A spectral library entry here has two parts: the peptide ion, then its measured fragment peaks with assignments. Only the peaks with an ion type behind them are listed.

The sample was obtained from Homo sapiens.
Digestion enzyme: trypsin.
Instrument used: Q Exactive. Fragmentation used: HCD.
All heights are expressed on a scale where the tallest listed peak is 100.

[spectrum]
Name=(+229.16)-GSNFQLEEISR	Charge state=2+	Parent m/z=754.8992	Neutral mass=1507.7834
#M/Z  Abund  label
120.081  38  imm(F)
158.092  9  y1-NH3
175.119  58  y1
230.170  100  whole tag
243.134  11  internal LE
245.124  14  y2-NH3
259.093  10  internal EE
287.192  10  b1
375.235  39  y3
488.266  55  b3
504.278  40  y4
633.321  12  y5
635.335  37  b4
745.899  13  precursor-H2O^2
763.391  77  b5
876.479  20  b6
1005.523  42  b7
1021.539  17  y8
1134.567  43  b8
How sure: confident

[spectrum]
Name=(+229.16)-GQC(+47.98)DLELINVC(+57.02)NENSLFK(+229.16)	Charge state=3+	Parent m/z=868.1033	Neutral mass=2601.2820
#M/Z  Abund  label
120.081  2  imm(F)
133.043  4  imm(C(cam))
183.113  1  internal SL-H2O
184.072  1  internal NS-H2O
186.124  4  internal NV-CO
199.181  3  internal LI-CO
201.124  2  internal SL
202.082  1  internal NS
214.119  3  internal NV
215.139  1  internal LE-CO
216.098  1  internal NE-CO
226.082  2  internal NE-H2O
227.175  2  internal LI
228.134  5  internal IN
230.170  17  whole tag
243.134  2  internal LE
244.093  4  internal NE
259.197  1  a1
260.107  1  internal VC(+57.02)
275.081  5  internal C(+57.02)N
287.192  7  b1
327.203  1  internal INV
341.219  2  internal LIN
374.149  2  internal NVC(+57.02)
376.276  31  y1
387.256  5  a2
404.124  4  internal C(+57.02)NE
415.251  29  b2
440.285  1  internal LINV
523.345  41  y2
566.245  8  b3
636.429  12  y3
663.255  1  b4-H2O
664.245  6  b4-NH3
681.272  100  b4
705.450  1  y4-H2O
723.461  14  y4
766.361  3  a5
794.356  19  b5
819.492  1  y5-H2O
820.480  3  y5-NH3
837.504  12  y5
895.401  1  a6
905.389  3  b6-H2O
923.399  21  b6
948.535  2  y6-H2O
949.527  2  y6-NH3
966.547  4  y6
1018.470  1  b7-H2O
1036.480  3  b7
1063.565  2  y7-NH3
1080.589  5  y7
1222.608  1  y8-H2O
1223.593  4  y8-NH3
1240.621  7  y8
1339.693  1  y9
How sure: probable